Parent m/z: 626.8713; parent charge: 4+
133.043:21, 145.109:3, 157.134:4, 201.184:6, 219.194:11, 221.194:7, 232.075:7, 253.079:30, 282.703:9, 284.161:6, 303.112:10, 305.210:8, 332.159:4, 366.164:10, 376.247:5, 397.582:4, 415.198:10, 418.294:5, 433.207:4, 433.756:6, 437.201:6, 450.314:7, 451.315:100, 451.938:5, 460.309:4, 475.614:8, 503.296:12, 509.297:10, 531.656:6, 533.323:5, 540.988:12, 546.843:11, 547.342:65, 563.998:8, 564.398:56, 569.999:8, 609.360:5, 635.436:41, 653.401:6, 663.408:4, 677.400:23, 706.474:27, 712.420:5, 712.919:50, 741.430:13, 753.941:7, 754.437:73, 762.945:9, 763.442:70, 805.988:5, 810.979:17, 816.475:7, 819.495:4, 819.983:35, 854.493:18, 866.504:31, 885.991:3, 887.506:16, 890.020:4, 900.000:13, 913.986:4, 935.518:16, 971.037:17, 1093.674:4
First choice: [iTRAQ8plex]-LDK[iTRAQ8plex]GAPYATIC[Carbamidomethyl]AAIK[iTRAQ8plex] (99%)
Chemical formula: C92[13C]21H190N27[15N]3O30S
Explained intensity: 70%
Cleavages seen: 11 of 14
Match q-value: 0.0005
Neutral mass: 2503.456 Da
Order not fixed by the main ion series: K3-A5, P6-Y7
Labelled peaks: 133.043: imm C(cam), 232.075: internal C[Carbamidomethyl]A, 282.703: y2++, 303.112: internal C[Carbamidomethyl]AA, 305.210: whole tag, 332.159: internal APY, 418.294: b1+, 433.207: internal PYAT, 433.756: y5++, 451.315: y1+, 533.323: b2+, 547.342: b5++, 564.398: y2+, 635.436: y3+, 677.400: b7++, 706.474: y4+, 712.919: b8++, 754.437: b9-H2O++, 763.442: b9++, 810.979: b10-H2O++, 819.983: b10++, 866.504: y5+, 900.000: b11++, 935.518: b12++, 971.037: b13++, 1093.674: b5+

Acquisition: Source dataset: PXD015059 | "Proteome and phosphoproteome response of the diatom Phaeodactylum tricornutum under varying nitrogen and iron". Species: Phaeodactylum tricornutum. Recorded for this sample: material: cells. Digestion enzyme: trypsin. The mass spectrometer was LTQ Orbitrap Velos.